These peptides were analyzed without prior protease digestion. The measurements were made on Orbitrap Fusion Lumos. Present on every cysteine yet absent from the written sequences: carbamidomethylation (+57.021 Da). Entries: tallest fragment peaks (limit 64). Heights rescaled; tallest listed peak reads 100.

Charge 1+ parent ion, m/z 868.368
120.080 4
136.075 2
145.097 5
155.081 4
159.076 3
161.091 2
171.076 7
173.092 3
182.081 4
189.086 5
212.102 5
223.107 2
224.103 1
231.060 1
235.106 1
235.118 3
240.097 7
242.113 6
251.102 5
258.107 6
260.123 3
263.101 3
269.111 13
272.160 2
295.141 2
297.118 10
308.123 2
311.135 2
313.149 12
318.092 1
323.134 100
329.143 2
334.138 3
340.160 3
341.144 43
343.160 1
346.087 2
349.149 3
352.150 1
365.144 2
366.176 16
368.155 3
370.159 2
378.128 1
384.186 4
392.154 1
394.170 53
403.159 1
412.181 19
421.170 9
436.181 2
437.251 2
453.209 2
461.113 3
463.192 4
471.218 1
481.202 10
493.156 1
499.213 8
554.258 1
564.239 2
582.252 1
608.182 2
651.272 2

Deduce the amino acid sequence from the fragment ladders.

Precursor (1+) at m/z 868.368: neutral mass 867.361 Da.

Series: y; read from: C-terminus; start: water plus a proton (19.018):
y1 182.081: +163.063 = Y
y2 269.111: +87.030 = S
y3 370.159: +101.048 = T
What is left from the last y ion to MH+: 498.21 = a stretch of undetermined residues

Here is the b series, read from the N-terminus and starting from a proton (1.007):
b? 240.097: +239.090 = a stretch of undetermined residues
b? 341.144: +101.047 = T
b? 412.181: +71.037 = A
b? 499.213: +87.032 = S
Delta mass, final b ion to full peptide (MH+ minus water): 351.14 = a stretch of undetermined residues

What the steps support is [239.090 Da]TASTSY; they leave the rest open.

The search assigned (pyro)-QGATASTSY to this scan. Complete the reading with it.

- (pyro)-QGA: calculated 239.091, observed 239.090
Its calculated mass is 867.361 Da, and the precursor gives 867.361.

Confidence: 99%
Peak identities: y1 182.081, y2 269.111, y3 370.159, b3 240.097, b4 341.144, b5 412.181, b6 499.213, y2-H2O 251.102, y3-H2O 352.150, b4-H2O 323.134, b5-H2O 394.170, b6-H2O 481.202, b7-H2O 582.252, a3 212.102, a4 313.149, a5 384.186, a6 471.218, internal-AT-CO 145.097, internal-AT-H2O 155.081, internal-AS 159.076, internal-ST-CO 161.091, internal-ST-H2O 171.076, internal-AT 173.092, internal-ST 189.086, internal-TAS-H2O 242.113, internal-TAS 260.123, imm(Y) 136.075